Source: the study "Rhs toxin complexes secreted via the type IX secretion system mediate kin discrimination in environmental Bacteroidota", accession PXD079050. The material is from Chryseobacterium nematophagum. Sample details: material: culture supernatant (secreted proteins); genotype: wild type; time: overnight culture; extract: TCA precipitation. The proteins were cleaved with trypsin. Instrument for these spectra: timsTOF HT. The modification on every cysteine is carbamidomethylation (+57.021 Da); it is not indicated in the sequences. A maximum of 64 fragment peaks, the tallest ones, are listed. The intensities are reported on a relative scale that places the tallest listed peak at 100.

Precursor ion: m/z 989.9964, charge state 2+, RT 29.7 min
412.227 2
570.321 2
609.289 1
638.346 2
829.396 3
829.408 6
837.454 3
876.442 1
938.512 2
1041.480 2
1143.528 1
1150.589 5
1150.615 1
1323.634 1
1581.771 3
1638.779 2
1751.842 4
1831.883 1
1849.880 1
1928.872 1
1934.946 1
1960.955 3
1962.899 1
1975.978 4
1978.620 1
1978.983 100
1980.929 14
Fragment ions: y4 at 412.227, y9 at 837.454, y10 +T at 938.512, y12 +PD at 1150.589, y17 at 1581.771, y18 +G at 1638.779, y19 +L at 1751.842, y19^2+ at 876.442, b6 at 570.321, b9 +SGN(+0.98) at 829.408, b11 +PD at 1041.480, p at 1978.983
First choice: LNLGATSGN(+0.98)PDTPSAGIHGAK
Chance of being right: 0.80
Other candidates: none in contention
Neutral mass: 1977.978 Da